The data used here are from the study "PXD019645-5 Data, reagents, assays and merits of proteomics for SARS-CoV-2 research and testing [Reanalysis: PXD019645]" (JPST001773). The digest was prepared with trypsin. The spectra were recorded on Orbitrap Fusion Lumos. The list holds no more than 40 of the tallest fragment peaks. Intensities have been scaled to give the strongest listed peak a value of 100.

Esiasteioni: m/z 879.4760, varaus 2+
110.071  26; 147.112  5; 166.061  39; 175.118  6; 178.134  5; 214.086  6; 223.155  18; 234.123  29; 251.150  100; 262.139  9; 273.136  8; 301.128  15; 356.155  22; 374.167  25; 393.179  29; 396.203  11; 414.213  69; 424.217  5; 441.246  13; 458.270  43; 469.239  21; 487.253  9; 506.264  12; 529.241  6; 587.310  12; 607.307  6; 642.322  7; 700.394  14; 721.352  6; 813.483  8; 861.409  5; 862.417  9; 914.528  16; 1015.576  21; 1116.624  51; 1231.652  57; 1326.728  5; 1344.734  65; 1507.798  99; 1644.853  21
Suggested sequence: IHYLDTTTLIEPVSR, firm, 99%
Chemical formula: C79H128N20O25
Calculated mass: 1756.9359 Da
Backbone bonds with an ion: 12 of 14
Residues whose order the peaks leave open: P12-S14
What each peak is:
110.071  26 <immonium H>; 147.112  5 <n/a>; 166.061  39 <n/a>; 175.118  6 <y1>; 178.134  5 <n/a>; 214.086  6 <n/a>; 223.155  18 <a2>; 234.123  29 <n/a>; 251.150  100 <b2>; 262.139  9 <n/a>; 273.136  8 <HY-CO internal>; 301.128  15 <HY internal>; 356.155  22 <n/a>; 374.167  25 <n/a>; 393.179  29 <n/a>; 396.203  11 <b3-H2O>; 414.213  69 <b3>; 424.217  5 <n/a>; 441.246  13 <y4-NH3>; 458.270  43 <y4>; 469.239  21 <n/a>; 487.253  9 <n/a>; 506.264  12 <n/a>; 529.241  6 <HYLD internal>; 587.310  12 <y5>; 607.307  6 <n/a>; 642.322  7 <b5>; 700.394  14 <y6>; 721.352  6 <n/a>; 813.483  8 <y7>; 861.409  5 <n/a>; 862.417  9 <n/a>; 914.528  16 <y8>; 1015.576  21 <y9>; 1116.624  51 <y10>; 1231.652  57 <y11>; 1326.728  5 <y12-H2O>; 1344.734  65 <y12>; 1507.798  99 <y13>; 1644.853  21 <y14>